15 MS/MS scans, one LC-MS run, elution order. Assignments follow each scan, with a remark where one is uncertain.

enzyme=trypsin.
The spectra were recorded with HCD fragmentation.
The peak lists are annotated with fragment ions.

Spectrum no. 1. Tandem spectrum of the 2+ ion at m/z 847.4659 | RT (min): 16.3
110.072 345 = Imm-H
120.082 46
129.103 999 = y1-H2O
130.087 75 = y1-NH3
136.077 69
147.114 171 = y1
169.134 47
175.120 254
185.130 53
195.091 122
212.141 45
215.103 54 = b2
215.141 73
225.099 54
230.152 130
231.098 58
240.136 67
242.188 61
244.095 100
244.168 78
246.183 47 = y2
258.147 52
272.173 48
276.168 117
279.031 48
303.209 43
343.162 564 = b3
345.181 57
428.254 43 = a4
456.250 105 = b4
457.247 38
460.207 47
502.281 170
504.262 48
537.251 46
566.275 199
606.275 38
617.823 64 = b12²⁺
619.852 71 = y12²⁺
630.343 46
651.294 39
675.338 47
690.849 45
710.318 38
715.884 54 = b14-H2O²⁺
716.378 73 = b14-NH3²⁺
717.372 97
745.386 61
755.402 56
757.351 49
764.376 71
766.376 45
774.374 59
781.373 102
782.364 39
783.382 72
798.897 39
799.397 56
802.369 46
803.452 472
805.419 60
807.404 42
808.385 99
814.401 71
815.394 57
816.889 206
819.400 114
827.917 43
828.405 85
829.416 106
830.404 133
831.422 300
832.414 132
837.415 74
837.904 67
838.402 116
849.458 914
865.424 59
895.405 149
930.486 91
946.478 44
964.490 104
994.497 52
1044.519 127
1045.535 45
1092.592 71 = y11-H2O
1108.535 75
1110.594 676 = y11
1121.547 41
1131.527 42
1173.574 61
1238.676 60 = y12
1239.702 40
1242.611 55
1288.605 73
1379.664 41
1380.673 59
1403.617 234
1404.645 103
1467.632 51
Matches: {"VDQLKPGTSGHNLTVK": "90%"}

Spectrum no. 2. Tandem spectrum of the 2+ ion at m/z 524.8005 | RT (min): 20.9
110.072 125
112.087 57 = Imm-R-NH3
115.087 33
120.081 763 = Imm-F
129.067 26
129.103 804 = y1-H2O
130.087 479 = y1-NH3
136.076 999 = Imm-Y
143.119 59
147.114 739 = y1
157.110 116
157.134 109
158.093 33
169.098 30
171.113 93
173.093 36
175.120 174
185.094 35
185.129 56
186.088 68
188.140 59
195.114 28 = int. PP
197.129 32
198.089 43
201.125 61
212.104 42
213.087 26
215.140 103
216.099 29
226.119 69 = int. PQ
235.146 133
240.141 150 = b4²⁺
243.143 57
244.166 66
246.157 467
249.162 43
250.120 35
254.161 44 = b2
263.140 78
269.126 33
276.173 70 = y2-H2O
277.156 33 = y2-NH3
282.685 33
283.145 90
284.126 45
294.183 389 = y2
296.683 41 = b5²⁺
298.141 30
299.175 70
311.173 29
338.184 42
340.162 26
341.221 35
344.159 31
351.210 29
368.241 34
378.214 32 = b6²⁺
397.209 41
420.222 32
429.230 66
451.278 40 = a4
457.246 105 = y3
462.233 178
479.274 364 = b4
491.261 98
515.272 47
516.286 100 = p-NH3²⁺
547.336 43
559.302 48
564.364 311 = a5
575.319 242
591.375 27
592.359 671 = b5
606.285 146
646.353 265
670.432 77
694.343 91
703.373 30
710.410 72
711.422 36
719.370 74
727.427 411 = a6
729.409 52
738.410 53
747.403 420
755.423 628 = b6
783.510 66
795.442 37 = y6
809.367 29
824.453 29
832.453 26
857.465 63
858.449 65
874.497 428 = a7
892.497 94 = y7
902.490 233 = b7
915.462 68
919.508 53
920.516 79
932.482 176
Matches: {"RPPQIYFK": "99%"}
Protein match: OBG-type G domain-containing protein (CFC21_035318, A0A9R1FYU4)
Apparently also in the isolation window: LGQTALTDAR, 2+, precursor 523.29. Ions: b2 171.113, y1 175.120, y2 246.157, b3 299.175, y4 462.233, y5 575.319, y6 646.353, y7 747.403, y9 932.482

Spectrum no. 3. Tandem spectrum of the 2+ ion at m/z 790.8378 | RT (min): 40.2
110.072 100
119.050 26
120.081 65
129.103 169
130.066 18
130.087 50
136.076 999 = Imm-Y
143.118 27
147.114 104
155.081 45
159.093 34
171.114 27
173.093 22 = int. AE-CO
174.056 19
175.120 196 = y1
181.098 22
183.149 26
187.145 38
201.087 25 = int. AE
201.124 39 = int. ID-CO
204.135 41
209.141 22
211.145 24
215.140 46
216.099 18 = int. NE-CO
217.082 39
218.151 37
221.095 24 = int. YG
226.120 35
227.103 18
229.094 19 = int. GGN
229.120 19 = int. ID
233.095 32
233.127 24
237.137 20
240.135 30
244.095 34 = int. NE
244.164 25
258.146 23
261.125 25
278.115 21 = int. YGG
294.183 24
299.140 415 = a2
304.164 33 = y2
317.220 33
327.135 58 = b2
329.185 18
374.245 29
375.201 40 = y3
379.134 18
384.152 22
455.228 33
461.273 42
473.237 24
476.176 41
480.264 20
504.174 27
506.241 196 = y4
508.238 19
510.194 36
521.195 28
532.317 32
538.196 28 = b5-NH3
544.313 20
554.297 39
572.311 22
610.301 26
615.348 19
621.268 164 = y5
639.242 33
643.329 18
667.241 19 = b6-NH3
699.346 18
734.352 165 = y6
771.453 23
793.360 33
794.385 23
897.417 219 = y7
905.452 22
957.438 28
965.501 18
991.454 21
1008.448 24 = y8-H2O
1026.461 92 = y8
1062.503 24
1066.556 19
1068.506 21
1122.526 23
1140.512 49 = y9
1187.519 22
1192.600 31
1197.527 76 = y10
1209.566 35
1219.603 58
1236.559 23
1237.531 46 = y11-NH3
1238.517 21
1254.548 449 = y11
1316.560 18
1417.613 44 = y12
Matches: {"YYGGNEYIDMAER": "99%"}

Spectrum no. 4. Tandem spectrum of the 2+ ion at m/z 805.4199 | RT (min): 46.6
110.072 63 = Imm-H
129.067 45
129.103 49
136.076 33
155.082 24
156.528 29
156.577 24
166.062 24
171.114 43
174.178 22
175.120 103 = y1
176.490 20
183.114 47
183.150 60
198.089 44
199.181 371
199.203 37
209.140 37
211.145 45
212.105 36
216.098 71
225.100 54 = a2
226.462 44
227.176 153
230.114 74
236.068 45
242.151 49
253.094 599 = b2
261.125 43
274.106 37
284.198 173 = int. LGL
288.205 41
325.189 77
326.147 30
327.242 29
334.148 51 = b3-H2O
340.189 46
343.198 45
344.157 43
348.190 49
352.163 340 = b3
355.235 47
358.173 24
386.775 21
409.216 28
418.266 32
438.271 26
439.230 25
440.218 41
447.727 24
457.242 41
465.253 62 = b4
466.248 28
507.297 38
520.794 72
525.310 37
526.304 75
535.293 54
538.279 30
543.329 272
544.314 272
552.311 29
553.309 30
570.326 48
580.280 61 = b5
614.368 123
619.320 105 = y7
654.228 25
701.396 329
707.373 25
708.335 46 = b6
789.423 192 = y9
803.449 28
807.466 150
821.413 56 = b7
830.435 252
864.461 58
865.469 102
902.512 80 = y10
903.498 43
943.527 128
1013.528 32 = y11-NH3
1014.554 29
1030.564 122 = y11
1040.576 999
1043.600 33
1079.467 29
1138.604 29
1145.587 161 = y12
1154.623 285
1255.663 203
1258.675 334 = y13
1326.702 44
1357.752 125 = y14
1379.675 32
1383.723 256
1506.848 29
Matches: {"DHVLDQLGLGSSVGGR": "99%"}

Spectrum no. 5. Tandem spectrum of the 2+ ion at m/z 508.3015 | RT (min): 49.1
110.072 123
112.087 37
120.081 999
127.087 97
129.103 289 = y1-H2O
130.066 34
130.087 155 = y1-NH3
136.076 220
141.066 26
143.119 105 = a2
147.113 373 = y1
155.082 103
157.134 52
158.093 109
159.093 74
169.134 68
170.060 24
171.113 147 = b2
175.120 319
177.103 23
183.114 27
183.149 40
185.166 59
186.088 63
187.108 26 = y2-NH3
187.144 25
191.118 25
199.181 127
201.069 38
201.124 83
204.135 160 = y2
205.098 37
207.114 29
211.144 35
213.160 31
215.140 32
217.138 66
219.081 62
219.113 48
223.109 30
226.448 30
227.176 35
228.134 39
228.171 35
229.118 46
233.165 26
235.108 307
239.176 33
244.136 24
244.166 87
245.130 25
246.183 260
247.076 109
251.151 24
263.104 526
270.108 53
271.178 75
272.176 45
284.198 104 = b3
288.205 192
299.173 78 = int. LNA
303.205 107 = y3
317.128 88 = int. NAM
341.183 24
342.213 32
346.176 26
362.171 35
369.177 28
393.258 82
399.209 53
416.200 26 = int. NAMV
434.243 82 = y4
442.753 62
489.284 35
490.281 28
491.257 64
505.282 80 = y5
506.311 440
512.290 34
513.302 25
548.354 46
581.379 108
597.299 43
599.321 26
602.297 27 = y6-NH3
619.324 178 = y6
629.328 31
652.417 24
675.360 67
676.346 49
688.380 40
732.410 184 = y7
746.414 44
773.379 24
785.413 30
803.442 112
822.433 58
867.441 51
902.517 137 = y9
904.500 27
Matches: {"LGLLNAMVGK": "99%"}

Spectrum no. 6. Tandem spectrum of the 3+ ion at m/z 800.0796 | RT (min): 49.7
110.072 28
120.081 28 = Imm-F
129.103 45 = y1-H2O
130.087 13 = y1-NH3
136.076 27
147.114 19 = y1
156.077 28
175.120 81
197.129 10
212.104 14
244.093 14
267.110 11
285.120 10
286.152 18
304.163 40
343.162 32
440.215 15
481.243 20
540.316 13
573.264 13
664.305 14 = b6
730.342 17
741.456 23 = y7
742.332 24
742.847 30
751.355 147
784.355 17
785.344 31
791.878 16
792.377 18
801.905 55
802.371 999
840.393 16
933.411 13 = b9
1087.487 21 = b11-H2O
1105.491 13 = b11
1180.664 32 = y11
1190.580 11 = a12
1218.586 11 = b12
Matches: {"FRGESSPGDATIPNLDPVISPTK": "90%"}

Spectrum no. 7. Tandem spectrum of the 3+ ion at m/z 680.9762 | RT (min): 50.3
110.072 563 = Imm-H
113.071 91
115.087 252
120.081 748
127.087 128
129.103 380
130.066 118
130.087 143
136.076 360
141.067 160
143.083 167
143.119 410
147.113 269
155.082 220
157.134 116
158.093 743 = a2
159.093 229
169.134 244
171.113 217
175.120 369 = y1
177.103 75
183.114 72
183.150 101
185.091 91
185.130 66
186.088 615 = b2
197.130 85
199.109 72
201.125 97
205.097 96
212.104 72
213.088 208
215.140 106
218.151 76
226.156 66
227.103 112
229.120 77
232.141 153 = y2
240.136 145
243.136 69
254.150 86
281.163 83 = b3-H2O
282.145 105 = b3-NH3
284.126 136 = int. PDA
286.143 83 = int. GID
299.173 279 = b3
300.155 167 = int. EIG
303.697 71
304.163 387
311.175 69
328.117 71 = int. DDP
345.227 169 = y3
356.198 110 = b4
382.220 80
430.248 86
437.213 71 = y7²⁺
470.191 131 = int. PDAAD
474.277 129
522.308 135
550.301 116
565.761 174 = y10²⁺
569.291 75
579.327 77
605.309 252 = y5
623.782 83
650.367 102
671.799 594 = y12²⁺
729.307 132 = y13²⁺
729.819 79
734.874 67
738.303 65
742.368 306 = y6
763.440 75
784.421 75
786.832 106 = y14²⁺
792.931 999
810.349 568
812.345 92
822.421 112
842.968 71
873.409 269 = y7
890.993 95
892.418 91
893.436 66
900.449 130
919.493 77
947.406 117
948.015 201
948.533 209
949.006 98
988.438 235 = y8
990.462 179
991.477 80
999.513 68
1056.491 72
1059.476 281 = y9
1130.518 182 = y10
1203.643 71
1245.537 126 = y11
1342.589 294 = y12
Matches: {"NALGIDDPDAADMHMEIGR": "99%"}

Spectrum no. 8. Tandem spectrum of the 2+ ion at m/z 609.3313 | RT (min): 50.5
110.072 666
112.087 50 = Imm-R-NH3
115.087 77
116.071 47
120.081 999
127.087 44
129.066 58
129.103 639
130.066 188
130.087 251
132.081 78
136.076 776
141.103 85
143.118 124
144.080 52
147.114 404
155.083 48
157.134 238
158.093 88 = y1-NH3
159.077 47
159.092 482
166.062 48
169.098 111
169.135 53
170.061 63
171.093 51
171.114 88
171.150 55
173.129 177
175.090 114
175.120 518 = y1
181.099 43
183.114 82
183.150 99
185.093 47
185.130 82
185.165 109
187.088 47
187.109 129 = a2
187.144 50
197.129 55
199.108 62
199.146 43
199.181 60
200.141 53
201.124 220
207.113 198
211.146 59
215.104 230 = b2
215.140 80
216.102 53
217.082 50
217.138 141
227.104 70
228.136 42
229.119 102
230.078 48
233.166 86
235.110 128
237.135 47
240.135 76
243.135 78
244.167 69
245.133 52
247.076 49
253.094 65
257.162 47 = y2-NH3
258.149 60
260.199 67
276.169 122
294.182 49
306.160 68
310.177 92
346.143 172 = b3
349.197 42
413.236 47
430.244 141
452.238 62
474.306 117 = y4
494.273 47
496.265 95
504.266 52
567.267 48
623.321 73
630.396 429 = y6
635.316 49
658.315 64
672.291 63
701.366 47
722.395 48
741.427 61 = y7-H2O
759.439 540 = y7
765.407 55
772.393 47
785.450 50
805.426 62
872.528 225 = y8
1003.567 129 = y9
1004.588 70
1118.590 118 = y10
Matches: {"VDMLEGVTVVR": "99%"}

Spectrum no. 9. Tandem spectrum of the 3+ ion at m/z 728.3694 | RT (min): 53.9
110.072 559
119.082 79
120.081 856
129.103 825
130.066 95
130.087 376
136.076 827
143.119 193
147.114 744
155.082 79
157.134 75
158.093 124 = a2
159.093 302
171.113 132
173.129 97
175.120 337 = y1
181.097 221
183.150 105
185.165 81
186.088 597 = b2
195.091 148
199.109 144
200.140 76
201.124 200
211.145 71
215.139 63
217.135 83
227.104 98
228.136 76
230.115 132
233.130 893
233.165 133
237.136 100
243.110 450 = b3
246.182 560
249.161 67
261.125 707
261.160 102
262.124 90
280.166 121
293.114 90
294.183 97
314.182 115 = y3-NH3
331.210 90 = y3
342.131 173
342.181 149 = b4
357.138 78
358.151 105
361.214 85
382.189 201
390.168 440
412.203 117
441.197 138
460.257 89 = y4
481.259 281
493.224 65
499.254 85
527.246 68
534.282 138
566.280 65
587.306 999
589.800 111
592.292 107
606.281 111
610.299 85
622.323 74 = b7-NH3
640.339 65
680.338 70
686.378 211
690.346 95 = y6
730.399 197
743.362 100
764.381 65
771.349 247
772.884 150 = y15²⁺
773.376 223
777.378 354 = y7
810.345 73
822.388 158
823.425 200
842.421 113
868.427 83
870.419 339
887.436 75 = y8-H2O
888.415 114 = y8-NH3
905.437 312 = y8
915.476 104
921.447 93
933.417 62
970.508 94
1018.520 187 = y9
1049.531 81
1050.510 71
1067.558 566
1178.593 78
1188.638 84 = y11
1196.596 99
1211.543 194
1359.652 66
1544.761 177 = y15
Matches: {"NAGVPTVPGSDGLLQSTEEGVR": "99%"}

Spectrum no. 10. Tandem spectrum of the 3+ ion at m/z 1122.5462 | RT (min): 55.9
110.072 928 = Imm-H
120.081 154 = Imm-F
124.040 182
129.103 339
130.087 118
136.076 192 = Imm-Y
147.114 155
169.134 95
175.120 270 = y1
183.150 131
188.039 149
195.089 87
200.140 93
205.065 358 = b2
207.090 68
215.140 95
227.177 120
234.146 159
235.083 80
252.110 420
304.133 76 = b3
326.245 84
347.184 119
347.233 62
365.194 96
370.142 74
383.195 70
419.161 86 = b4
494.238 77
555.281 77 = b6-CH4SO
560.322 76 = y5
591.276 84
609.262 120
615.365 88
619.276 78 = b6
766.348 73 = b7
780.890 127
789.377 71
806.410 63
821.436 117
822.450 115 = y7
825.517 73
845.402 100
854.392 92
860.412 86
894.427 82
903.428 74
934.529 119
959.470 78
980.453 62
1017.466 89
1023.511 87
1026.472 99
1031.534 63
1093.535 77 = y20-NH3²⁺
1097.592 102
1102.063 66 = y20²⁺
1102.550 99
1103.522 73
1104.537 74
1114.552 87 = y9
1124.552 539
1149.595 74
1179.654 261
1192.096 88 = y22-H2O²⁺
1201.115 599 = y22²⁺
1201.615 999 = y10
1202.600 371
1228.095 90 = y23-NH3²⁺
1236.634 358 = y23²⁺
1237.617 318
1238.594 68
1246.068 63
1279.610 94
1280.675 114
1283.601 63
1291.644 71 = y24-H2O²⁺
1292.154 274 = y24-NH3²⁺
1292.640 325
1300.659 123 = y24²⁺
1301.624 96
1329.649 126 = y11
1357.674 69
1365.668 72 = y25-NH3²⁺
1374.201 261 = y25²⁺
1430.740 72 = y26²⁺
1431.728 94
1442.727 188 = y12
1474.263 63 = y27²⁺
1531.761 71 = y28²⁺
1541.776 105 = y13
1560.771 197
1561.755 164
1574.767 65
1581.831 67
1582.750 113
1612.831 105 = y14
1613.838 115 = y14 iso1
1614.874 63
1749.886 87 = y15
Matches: {"GM(+15.99)VDSLFQAPTGTGTHHAVLQSYEYVSQGLR": "99%"}

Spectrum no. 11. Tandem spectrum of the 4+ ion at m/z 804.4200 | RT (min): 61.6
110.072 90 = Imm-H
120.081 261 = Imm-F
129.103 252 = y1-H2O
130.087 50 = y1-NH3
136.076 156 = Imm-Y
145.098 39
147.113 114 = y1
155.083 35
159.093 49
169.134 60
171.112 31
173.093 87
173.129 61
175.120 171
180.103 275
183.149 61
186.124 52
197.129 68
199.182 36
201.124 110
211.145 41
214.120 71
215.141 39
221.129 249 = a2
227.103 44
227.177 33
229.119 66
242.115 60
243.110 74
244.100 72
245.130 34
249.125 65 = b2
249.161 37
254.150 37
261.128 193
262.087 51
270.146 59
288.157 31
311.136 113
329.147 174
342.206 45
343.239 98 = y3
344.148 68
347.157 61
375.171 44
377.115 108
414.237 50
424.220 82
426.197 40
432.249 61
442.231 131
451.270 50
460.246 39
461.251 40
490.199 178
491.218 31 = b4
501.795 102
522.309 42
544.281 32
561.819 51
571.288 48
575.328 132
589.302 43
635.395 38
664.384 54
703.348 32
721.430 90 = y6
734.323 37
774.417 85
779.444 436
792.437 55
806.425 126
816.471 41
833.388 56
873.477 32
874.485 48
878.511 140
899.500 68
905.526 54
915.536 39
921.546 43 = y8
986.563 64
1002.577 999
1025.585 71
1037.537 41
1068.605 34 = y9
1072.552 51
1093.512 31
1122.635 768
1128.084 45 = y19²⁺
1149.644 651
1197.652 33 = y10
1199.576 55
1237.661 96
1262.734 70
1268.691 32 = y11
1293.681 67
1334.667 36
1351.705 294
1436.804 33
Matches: {"TFNQIEVKPEM(+15.99)ISHYLAEFSISYKPVK": "90%"}
Apparently also in the isolation window: ATSSIFPLQNVYIR, 2+, precursor 804.94. Ions: b2 173.093, y1 175.120, b4 347.157, y3 451.270, b5 460.246, y5 664.384, y6 792.437, y7 905.526, y8 1002.577, y9 1149.644, y10 1262.734, y12 1436.804

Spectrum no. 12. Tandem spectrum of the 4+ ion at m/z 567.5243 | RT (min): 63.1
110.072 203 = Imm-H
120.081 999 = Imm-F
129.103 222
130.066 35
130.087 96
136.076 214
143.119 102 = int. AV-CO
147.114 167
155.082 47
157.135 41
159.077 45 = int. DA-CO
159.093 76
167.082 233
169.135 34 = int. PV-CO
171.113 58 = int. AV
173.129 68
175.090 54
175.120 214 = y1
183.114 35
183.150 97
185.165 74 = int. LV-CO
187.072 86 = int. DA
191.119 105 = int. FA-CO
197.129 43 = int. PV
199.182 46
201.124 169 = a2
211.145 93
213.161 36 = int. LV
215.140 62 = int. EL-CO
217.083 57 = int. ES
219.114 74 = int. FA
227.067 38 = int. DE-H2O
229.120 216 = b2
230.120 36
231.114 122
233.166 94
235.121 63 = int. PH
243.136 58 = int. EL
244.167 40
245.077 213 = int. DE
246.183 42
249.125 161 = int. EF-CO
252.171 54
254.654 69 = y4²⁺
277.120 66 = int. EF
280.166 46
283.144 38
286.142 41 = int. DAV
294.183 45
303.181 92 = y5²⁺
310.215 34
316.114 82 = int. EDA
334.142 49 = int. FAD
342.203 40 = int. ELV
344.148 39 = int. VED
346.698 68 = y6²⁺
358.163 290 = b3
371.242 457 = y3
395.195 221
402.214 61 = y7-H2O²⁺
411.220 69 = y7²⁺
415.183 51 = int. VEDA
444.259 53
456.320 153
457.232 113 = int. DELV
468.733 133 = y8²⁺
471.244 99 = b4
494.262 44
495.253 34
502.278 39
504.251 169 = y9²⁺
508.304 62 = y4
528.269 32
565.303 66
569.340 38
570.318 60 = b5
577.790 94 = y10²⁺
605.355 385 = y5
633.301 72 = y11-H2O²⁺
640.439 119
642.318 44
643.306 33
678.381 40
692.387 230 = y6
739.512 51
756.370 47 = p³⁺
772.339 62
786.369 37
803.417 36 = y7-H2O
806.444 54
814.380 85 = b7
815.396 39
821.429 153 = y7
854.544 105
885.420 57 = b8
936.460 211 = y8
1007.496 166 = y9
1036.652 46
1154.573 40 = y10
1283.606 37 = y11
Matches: {"IDELVEDAVEFADESPHPVR": "99%"}

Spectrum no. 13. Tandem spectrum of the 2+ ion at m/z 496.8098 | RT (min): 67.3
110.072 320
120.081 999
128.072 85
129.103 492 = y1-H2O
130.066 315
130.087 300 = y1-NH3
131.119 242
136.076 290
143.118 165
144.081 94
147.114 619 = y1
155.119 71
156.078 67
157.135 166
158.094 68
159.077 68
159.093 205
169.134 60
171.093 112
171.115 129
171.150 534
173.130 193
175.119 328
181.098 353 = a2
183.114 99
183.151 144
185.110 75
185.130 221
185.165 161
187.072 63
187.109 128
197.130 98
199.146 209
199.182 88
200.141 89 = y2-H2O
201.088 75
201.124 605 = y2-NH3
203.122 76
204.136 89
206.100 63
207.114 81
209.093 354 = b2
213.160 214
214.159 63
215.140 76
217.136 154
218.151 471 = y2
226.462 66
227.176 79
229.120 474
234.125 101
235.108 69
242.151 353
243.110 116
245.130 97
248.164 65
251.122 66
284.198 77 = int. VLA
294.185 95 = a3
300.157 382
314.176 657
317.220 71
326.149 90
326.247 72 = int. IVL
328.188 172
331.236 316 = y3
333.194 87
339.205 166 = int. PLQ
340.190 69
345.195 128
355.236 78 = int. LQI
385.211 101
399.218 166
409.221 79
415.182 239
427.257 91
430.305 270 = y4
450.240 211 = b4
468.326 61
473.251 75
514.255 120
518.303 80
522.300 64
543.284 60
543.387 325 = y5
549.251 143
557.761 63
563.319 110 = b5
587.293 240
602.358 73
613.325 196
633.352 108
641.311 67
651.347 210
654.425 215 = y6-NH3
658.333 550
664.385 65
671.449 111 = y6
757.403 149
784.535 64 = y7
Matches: {"(-17.03)-QPLQIVLAK": "70%", "(-17.03)-QPIQIVLAK": "30%"}

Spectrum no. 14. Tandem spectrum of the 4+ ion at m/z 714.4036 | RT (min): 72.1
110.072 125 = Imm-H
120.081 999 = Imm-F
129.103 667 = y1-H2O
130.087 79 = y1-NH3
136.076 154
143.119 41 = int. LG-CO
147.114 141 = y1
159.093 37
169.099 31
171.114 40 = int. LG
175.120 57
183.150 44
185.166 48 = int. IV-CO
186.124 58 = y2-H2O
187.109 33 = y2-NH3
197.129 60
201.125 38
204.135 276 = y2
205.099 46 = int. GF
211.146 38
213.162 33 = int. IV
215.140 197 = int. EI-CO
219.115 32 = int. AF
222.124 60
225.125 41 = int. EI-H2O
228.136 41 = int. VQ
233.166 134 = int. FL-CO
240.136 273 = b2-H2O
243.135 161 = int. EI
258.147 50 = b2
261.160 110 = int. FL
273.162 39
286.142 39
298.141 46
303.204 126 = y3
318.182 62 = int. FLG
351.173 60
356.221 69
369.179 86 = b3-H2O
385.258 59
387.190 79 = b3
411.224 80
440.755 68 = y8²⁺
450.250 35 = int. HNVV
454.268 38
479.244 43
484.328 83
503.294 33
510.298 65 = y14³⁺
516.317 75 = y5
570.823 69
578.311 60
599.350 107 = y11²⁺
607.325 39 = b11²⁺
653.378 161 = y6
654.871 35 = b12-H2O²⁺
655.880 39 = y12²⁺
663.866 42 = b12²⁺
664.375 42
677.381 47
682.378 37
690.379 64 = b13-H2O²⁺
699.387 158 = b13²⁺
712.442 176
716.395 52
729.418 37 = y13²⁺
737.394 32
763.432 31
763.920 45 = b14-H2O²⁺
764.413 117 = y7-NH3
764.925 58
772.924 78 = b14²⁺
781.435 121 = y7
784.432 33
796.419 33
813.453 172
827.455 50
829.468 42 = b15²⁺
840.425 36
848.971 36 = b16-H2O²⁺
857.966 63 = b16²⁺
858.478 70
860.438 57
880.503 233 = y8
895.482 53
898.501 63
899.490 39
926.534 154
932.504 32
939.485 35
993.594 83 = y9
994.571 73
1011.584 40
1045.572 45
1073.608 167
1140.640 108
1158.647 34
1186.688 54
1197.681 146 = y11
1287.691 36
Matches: {"EKEIANGRLAMLAFLGFIVQHNVVGK": "90%"}

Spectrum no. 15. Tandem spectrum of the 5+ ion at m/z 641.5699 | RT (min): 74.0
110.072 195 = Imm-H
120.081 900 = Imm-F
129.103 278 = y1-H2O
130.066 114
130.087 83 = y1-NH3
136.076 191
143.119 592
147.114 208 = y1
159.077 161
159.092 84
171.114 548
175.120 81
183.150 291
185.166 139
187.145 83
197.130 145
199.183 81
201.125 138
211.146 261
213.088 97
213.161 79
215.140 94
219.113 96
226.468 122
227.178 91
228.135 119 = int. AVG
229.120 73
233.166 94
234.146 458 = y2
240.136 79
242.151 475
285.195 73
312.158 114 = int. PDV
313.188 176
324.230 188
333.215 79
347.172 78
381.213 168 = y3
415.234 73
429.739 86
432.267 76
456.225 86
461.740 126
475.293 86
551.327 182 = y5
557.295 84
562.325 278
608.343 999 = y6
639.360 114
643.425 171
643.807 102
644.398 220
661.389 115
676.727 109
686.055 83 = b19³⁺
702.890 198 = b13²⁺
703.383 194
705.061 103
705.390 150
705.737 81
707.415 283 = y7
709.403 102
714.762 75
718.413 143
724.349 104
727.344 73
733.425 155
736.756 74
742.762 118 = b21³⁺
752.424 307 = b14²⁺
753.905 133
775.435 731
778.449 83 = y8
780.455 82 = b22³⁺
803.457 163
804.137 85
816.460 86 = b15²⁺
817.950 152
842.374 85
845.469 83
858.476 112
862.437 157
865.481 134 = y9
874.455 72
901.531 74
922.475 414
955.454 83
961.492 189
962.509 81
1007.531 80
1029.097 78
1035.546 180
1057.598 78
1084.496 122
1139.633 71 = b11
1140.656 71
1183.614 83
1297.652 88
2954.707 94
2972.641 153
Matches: {"LREGATLAEVVHQVKPDVLLGLSAVGGLFSK": "90%"}